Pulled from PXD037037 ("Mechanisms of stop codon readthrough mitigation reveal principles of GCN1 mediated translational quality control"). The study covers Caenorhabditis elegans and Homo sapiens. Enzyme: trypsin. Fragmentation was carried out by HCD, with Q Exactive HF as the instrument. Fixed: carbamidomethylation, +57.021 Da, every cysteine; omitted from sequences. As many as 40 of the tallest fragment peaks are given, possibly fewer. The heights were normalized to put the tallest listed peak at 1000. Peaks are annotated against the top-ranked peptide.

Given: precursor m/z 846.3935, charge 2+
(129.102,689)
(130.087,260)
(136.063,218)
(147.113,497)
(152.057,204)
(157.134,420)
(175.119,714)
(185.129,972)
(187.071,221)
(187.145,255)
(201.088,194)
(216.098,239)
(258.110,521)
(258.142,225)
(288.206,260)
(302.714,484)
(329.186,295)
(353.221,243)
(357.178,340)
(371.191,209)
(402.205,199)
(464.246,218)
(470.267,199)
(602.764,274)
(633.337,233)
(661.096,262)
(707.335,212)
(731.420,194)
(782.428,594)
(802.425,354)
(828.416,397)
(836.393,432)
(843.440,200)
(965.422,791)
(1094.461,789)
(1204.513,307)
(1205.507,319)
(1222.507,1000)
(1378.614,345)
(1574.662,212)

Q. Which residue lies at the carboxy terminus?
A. The residue is arginine (R).

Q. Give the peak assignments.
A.
  175.12 y1 +R
  464.25 y4 +TST
  707.34 y6 +NE
  965.42 y8 +EE
  1094.46 y9 +E
  1222.51 y10 +Q
  1378.61 y12 +GV
  185.13 b2 +IA
  371.19 b4 +EG
  470.27 b5 +V
  1204.51 y10-H2O
  1205.51 y10-NH3
  602.76 y10-H2O^2
  157.13 a2
  187.07 int EG
  201.09 int AE
  258.11 int QE
  357.18 int VQE

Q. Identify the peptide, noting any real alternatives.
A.
* IAEGVQEEENETSTR [99%]

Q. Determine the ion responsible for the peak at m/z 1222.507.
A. The ion at m/z 1222.507 is y10, corresponding to the last 10 residues (QEEENETSTR), charge 1+.

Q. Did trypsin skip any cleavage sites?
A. Zero missed sites.

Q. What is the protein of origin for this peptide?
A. Protein kinase domain-containing protein (hpo-11, G5ED17, Caenorhabditis elegans), residues 595 to 609 (other genes whose proteins hold it: 1).